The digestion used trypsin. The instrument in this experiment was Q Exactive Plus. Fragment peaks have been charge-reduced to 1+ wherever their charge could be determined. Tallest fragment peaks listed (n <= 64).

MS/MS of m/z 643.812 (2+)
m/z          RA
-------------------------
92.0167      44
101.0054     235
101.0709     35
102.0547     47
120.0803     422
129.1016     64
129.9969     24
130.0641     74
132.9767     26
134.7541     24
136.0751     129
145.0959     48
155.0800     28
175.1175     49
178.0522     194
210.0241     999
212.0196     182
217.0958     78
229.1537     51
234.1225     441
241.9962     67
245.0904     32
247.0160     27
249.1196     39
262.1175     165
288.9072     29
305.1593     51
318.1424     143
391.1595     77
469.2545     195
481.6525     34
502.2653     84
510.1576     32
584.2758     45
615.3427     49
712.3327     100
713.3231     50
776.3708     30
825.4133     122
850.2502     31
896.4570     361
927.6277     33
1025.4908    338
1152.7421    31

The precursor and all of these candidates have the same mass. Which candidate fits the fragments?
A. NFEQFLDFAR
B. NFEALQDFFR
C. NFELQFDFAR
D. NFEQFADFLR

B (NFEALQDFFR). Count of matched b and y ions: 5 for A, 9 for B, 5 for C and 5 for D.

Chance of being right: 0.99
Assignments: 175.12 (y_1+), 469.25 (y_3+), 584.28 (y_4+), 712.33 (y_5+), 825.41 (y_6+), 896.46 (y_7+), 1025.49 (y_8+), 262.12 (b_2+), 391.16 (b_3+), 305.16 (y_2-NH3+), 245.09 (b_2-NH3+), 234.12 (a_2+), 101.07 (imm. Q), 102.05 (imm. E), 120.08 (imm. F)